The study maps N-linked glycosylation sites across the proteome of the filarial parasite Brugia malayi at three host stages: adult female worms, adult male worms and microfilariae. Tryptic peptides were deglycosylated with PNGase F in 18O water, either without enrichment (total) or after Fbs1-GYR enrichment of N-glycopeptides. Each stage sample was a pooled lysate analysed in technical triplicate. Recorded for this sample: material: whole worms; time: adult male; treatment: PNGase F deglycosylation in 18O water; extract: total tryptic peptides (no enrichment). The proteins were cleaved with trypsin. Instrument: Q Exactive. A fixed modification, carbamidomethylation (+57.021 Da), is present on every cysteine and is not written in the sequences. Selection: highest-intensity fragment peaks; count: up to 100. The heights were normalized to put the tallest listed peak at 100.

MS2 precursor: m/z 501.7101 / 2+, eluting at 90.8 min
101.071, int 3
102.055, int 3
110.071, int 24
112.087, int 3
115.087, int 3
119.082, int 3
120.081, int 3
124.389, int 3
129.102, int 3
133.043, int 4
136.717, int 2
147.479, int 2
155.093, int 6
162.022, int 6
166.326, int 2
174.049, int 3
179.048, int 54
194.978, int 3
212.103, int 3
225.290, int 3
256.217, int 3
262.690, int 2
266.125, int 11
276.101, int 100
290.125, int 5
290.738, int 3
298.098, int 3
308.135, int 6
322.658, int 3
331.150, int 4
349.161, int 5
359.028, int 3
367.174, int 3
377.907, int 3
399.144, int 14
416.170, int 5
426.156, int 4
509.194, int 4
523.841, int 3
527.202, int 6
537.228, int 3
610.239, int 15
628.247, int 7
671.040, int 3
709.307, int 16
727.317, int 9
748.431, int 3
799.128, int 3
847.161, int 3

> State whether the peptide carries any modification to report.
No modifications to list.

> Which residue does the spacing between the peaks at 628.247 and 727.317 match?
Between the peaks lies a gap of 99.070, matching valine (V), for which the residue mass is 99.068.

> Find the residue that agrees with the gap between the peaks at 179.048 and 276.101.
A gap of 97.053 fits proline (P), residue mass 97.053.

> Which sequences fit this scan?
TCHQTVPC
Confidence: 0.98
Lower-ranked matches: n/a

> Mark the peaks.
276.101: y2; 179.048: y1; 110.071: immonium H; 709.307: b6-H2O; 610.239: b5-H2O; 399.144: b3; 266.125: internal HQ; 727.317: b6; 628.247: b5; 527.202: b4; 349.161: internal HQT-H2O; 133.043: immonium C(cam); 426.156: internal CHQ; 509.194: b4-H2O; 367.174: internal HQT; 101.071: immonium Q; 298.098: internal CH

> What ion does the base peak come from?
The ion at m/z 276.101 is y2, corresponding to the last 2 residues (PC), charge 1+.

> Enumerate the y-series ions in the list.
y1 and y2.